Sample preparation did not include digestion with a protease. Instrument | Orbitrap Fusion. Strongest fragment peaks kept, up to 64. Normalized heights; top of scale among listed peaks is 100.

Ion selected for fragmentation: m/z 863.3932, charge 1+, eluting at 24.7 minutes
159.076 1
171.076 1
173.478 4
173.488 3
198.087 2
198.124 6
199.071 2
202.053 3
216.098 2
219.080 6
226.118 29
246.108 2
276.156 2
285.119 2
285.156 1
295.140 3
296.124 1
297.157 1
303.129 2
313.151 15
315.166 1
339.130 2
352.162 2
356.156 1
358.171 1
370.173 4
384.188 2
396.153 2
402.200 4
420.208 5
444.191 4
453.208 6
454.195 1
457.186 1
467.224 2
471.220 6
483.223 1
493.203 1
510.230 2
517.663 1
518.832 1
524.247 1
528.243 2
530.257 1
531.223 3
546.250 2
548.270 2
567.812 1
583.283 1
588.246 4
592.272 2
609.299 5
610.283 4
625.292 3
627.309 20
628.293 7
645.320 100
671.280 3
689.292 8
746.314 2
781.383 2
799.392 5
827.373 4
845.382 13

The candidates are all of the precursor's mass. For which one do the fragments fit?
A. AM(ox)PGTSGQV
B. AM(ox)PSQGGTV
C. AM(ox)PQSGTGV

The answer is C. Per candidate, the matched b and y ions number 4 for A, 7 for B and 10 for C.

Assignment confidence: 0.99
Peak labels: 276.16 -> y3, 420.21 -> y5, 548.27 -> y6, 645.32 -> y7, 219.08 -> b2, 444.19 -> b4, 531.22 -> b5, 588.25 -> b6, 689.29 -> b7, 746.31 -> b8, 315.17 -> y4-H2O, 402.20 -> y5-H2O, 530.26 -> y6-H2O, 627.31 -> y7-H2O, 628.29 -> y7-NH3, 467.22 -> b5-CH4SO, 524.25 -> b6-CH4SO, 625.29 -> b7-CH4SO, 671.28 -> b7-H2O, 799.39 -> prec-CH4SO, 845.38 -> prec-H2O, 159.08 -> GT internal, 198.09 -> QS-H2O internal, 198.12 -> PQ-CO internal, 216.10 -> QS internal, 226.12 -> PQ internal, 246.11 -> SGT internal, 295.14 -> PQS-H2O internal, 303.13 -> SGTG internal, 313.15 -> PQS internal, 370.17 -> PQSG internal, 471.22 -> PQSGT internal, 528.24 -> PQSGTG internal